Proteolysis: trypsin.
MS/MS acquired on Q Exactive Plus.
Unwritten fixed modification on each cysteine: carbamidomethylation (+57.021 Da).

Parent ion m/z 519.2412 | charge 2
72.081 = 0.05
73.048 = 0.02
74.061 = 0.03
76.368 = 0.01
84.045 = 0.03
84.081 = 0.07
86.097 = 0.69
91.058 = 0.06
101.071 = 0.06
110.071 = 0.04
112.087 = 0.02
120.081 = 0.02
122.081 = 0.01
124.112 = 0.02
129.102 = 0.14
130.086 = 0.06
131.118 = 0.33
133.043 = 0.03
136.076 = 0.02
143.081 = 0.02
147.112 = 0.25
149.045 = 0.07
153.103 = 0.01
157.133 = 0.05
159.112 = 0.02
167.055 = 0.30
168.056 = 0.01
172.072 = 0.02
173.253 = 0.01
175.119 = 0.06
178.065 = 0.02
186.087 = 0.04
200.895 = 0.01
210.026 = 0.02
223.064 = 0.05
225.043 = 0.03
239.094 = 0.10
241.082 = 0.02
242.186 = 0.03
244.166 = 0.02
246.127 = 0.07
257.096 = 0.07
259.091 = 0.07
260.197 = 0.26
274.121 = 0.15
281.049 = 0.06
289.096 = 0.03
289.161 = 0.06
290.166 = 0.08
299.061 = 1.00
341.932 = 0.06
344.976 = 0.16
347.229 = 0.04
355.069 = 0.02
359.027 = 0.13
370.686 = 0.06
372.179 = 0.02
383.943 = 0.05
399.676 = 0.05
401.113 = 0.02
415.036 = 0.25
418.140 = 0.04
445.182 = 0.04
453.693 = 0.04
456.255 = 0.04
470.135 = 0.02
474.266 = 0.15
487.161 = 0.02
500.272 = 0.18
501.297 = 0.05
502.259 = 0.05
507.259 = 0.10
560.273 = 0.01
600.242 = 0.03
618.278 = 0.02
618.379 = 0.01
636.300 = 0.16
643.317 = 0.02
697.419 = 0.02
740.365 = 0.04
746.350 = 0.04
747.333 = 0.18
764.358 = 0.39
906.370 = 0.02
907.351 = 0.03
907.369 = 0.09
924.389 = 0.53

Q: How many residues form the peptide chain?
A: A total of 8 residues.

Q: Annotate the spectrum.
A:
  147.112 y1 +K
  260.197 y2 +I
  347.229 y3 +S
  507.259 y4 +C
  636.300 y5 +E
  764.358 y6 +Q
  924.389 y7 +C
  274.121 b2 +LC
  129.102 y1-H2O
  130.086 y1-NH3
  242.186 y2-H2O
  746.350 y6-H2O
  747.333 y6-NH3
  907.369 y7-NH3
  453.693 y7-H2O++
  246.127 a2
  418.140 int CQE
  84.045 imm(E-H2O)
  84.081 imm(K-NH3)
  86.097 imm(L/I)
  101.071 imm(Q)
  133.043 imm(C(cam))

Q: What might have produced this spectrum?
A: LCQECSIK, 99%